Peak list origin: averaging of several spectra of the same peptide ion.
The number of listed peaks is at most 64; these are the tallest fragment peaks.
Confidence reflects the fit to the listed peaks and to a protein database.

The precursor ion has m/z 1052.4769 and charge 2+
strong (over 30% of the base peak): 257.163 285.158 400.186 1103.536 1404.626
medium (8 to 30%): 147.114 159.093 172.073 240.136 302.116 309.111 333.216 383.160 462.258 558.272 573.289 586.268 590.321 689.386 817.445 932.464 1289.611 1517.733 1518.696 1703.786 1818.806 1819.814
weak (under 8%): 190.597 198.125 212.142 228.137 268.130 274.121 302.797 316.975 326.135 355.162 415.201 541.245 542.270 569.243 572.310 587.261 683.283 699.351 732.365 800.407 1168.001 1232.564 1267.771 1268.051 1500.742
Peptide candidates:
- (cm)-NIDWLDGEGNDQVQESVK | 0.99
Molecular formula: C88H134N24O36; Monoisotopic mass: 2102.9393 Da; Source protein: Respiratory nitrate reductase 1 alpha chain (narG, P09152); Location: 1230-1247; Taxon: Escherichia coli
Labelled peaks: y1 (147.114); immonium W (159.093); internal GN (172.073); internal QV (228.137); b2-H2O (268.130); internal DW-CO (274.121); internal DW (302.116); y3 (333.216); b3-H2O (383.160); internal IDW (415.201); y4 (462.258); b4-H2O (569.243); y5-H2O (572.310); y5-NH3 (573.289); b4 (587.261); y5 (590.321); b5-NH3 (683.283); y6 (689.386); y7-NH3 (800.407); y7 (817.445); y8 (932.464); y10 (1103.536); y11 (1232.564); y12 (1289.611); y13 (1404.626); y14 (1517.733); y15 (1703.786); y16 (1818.806); y16 isotope (1819.814)

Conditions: Sample organism: Escherichia coli. The data were collected using HCD fragmentation.